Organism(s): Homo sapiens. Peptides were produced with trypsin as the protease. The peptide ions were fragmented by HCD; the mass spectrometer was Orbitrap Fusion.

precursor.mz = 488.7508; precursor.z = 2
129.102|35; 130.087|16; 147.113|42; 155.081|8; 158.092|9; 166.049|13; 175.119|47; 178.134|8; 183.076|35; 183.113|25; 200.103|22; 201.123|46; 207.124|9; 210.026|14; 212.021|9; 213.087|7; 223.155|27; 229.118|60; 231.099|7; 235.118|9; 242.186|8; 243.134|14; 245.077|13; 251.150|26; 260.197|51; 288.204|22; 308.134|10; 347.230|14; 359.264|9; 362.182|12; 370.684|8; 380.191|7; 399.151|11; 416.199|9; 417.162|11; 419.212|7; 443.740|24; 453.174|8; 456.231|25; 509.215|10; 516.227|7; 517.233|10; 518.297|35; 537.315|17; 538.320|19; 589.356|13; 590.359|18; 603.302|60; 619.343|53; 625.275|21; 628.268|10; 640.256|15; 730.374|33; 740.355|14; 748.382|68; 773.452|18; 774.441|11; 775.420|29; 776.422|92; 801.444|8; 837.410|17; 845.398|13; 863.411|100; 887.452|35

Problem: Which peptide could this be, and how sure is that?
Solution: LDETGNSLK
Certainty: 99%

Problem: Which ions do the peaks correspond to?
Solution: y8 863.411, y7 748.382, b2 229.118, y6 619.343, y2 260.197, a2 201.123, y1 147.113, y1-H2O 129.102, y5 518.297, y7-H2O 730.374, y1-NH3 130.087, y3 347.230, y8-H2O 845.398, y2-H2O 242.186, b5 516.227

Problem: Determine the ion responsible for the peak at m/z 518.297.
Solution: The peak at m/z 518.297 belongs to y5, i.e. the last 5 residues (GNSLK), charge 1+.

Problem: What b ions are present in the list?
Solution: b2 and b5.

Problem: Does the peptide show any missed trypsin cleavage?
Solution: It has none.

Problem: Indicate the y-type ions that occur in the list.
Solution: y1, y2, y3, y5, y6, y7 and y8.